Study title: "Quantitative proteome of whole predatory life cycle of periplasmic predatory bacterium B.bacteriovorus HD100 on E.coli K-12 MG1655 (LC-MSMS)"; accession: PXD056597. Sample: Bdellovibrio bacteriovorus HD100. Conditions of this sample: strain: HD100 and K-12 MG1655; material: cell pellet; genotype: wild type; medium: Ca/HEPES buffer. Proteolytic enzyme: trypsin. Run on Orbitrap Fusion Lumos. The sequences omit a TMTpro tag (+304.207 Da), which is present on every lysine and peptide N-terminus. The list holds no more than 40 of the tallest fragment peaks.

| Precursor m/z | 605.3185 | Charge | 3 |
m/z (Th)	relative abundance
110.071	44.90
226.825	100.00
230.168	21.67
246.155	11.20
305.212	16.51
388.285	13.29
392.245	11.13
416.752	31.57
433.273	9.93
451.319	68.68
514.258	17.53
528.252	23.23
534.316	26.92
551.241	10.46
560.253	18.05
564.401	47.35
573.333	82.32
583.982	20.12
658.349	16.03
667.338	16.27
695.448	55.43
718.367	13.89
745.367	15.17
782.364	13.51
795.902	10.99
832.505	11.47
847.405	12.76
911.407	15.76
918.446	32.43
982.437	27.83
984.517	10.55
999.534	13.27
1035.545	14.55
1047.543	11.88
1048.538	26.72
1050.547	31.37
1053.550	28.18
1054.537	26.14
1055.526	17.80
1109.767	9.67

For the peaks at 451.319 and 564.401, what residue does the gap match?
The residue matching the gap of 113.082 is leucine or isoleucine (L/I), residue mass 113.084.

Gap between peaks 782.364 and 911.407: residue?
Here the gap is 129.043, a match for glutamate (E) with its residue mass of 129.043.

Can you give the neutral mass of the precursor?
Multiplying (m/z − 1.00728) by 3 gives a neutral mass of 1812.934 Da.

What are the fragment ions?
y1 +K at 451.319; y2 +I at 564.401; y3 +M at 695.448; y4 +H at 832.505; y4++ at 416.752; b1 +S at 392.245; b4 +M(+15.99)GA at 667.338; b5 +D at 782.364; b6 +E at 911.407; b7 +A at 982.437; b8++ +H at 560.253; b5-CH4SO at 718.367; b6-CH4SO at 847.405; b7-CH4SO at 918.446; p-CH4SO+++ at 583.982; immonium H at 110.071; whole tag at 305.212

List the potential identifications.
- SM(+15.99)GADEAHMIK: 99%

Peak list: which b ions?
b1, b4, b5, b6, b7 and b8.

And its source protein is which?
Alanine--tRNA ligase (alaS, P61698), residues 451 to 461.

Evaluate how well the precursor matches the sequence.
-1.2 ppm, based on a calculated m/z of 605.3193.

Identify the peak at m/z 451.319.
You are looking at y1 at m/z 451.319, which corresponds to the last residue (K), charge 1+.